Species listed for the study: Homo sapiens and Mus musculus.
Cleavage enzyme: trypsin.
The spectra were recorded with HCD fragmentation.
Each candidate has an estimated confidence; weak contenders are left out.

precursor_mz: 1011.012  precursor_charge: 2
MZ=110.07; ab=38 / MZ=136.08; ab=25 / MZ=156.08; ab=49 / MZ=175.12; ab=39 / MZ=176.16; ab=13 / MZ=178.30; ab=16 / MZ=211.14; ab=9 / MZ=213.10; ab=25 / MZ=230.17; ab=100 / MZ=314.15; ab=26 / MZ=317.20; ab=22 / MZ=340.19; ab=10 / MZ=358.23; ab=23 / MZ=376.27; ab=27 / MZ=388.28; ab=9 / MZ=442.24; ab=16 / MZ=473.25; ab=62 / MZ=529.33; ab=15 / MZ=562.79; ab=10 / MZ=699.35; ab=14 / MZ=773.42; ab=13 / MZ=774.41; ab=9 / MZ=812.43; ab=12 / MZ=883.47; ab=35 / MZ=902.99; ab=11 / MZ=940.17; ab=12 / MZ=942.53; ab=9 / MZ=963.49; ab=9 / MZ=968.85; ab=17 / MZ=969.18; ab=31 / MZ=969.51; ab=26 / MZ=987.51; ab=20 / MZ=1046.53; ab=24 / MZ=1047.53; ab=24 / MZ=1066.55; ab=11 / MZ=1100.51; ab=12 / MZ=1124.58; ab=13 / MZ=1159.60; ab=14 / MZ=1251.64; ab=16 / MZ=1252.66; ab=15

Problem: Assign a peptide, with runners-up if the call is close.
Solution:
  (tmt)-QDPELAYISSNFITGH (99%)

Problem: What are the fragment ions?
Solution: [(110.07, "imm. H"), (136.08, "imm. Y"), (156.08, "y1"), (213.10, "y2"), (230.17, "cleaved tag"), (314.15, "y3"), (340.19, "PEL internal"), (358.23, "b1"), (473.25, "b2"), (699.35, "b4"), (812.43, "b5"), (883.47, "b6"), (1046.53, "b7"), (1047.53, "b7 13C")]

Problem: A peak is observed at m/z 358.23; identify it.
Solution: The peak at m/z 358.23 belongs to b1, i.e. the first residue (Q), charge 1+.

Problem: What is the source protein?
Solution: Endoribonuclease Dicer (DICER1, Q9UPY3, Homo sapiens), residues 467 to 482 (other genes whose proteins hold it: 1).

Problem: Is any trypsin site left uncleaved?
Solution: Missed sites: 0.